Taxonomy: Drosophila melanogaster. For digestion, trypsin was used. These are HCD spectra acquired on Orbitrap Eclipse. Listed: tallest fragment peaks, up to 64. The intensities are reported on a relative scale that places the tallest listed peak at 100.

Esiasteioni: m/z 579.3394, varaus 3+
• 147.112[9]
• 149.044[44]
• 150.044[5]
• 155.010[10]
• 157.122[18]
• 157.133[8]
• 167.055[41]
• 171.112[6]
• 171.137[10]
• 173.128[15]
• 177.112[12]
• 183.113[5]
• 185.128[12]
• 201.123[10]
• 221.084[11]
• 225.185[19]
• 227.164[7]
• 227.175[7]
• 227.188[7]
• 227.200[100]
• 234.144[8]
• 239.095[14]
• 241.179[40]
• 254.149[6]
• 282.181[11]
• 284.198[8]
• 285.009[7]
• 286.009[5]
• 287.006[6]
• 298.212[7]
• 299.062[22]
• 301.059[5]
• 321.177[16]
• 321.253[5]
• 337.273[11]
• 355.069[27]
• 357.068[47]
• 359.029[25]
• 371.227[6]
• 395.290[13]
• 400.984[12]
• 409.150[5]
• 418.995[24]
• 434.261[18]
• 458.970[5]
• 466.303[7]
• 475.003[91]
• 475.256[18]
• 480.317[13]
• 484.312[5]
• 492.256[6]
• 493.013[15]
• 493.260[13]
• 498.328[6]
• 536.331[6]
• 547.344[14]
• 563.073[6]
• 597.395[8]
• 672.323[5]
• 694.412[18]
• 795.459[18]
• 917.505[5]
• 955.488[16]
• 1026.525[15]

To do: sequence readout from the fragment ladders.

The precursor's neutral mass is 1734.996 Da, given m/z 579.3394 and charge 3+.

y series, C-terminal end first, starting from the mass of water plus a proton (19.018):
y1 147.112: +128.094 = K
y2 234.144: +87.032 = S
y3 321.177: +87.033 = S
y4 434.261: +113.084 = L/I
y5 547.344: +113.083 = L/I
y6 694.412: +147.068 = F
y7 795.459: +101.047 = T
y8 955.488: +160.029 = C(+57.02)
y9 1026.525: +71.037 = A
MH+ - last y ion: 709.48 = a gap that this step does not resolve

b series (read from the N-terminus; start 1.007, a proton):
b2 201.123: +200.116 = perhaps L/I + S, or T + V (order unknown)
b4 371.227: +170.104 = perhaps A + V, or G + L/I (order unknown)
b5 484.312: +113.085 = L/I
b6 597.395: +113.083 = L/I

Joining the ladders at b 597.395 and y 1026.525: 113.09 = L/I

From these steps alone: [gap 200.116][gap 170.104]LLLAC(cam)TFLLSSK. L is written for L/I.

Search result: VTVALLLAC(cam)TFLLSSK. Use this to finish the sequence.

- VT: calculated 200.116, observed 200.116
- VA: calculated 170.106, observed 170.104
Whole peptide: calculated 1734.995 Da, measured 1734.996.

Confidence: 99%
Peak labels:
147.11  y1
173.13  a2
183.11  b2-H2O
201.12  b2
234.14  y2
282.18  b3-H2O
321.18  y3
371.23  b4
434.26  y4
466.30  b5-H2O
484.31  b5
547.34  y5
597.40  b6
694.41  y6
795.46  y7
955.49  y8
1026.53  y9